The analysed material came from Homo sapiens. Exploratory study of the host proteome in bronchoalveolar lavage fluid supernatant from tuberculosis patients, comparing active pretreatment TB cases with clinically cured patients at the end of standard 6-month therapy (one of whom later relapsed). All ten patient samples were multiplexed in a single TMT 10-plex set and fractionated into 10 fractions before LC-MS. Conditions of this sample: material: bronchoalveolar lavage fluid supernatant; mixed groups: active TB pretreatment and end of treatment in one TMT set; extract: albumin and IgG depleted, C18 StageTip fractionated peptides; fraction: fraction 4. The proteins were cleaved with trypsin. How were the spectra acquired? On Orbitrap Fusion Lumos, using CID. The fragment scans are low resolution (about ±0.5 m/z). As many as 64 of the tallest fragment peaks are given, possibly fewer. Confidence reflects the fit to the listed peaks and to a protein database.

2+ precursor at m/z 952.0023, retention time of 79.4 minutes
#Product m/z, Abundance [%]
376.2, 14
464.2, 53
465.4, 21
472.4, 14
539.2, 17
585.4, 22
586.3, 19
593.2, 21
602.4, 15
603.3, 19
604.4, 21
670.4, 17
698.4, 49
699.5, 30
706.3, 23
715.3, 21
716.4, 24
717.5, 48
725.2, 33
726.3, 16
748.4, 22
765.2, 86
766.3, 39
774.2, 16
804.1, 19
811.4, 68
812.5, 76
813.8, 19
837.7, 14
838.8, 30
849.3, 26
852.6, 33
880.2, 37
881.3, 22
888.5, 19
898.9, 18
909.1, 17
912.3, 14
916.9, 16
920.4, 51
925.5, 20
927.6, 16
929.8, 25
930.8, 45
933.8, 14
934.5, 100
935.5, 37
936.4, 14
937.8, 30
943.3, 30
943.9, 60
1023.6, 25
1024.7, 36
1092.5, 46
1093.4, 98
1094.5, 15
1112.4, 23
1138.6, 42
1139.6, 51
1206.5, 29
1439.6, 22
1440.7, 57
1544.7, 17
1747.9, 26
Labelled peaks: 464.2: y4; 585.4: b3; 603.3: y11^2; 670.4: a4; 698.4: b4; 765.2: y7; 766.3: y7 isotope; 811.4: b5; 880.2: y8; 881.3: y8 isotope; 943.3: prec-H2O^2; 943.9: prec-NH3^2; 1023.6: b7; 1092.5: y10; 1138.6: b8; 1439.6: b11
Plausible peptides:
* (tmt)-IQNLLPDDSVDSTTR (99%)
Mods: a TMT 6/10/11-plex tag on the N-terminus; Formula: C77[13C]4H136N21[15N]O30; Theoretical neutral mass: 1901.9897 Da; Mass error: +0.2 ppm; Bonds covered: 6 of 14; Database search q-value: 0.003; Source protein: Serpin B10 (SERPINB10, P48595); Protein positions: 166-180; Stretches of unproven order: I1-N3, P6-D7, S9-D11, S12-R15